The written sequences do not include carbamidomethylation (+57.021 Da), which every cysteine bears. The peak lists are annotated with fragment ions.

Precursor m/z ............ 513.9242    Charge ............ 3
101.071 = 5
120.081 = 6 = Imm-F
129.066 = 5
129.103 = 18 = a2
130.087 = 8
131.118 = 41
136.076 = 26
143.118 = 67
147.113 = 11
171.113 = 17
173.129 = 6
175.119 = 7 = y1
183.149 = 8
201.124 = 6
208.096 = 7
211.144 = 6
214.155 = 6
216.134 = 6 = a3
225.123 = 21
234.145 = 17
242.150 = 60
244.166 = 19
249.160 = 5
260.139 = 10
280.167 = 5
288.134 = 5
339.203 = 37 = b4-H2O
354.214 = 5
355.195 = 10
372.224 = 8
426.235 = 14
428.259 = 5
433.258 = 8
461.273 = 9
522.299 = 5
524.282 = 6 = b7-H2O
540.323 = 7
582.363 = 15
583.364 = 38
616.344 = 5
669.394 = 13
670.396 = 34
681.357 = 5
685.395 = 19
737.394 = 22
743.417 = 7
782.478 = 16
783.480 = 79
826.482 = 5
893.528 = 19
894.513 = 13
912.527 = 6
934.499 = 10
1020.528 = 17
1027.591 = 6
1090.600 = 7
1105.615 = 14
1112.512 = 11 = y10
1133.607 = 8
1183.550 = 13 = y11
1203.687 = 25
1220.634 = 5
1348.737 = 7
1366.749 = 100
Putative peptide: VGSIAGGDGFDFNKR 60%; or something else 40%

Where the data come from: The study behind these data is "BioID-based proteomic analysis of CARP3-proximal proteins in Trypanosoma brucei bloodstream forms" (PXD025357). The specimen is from Trypanosoma brucei. Recorded for this sample: material: cells; time: bloodstream form. Proteins were cut into peptides with trypsin. MS/MS acquired on Q Exactive. The peak lists were processed by MaxQuant, which moves fragments of known charge to their 1+ m/z.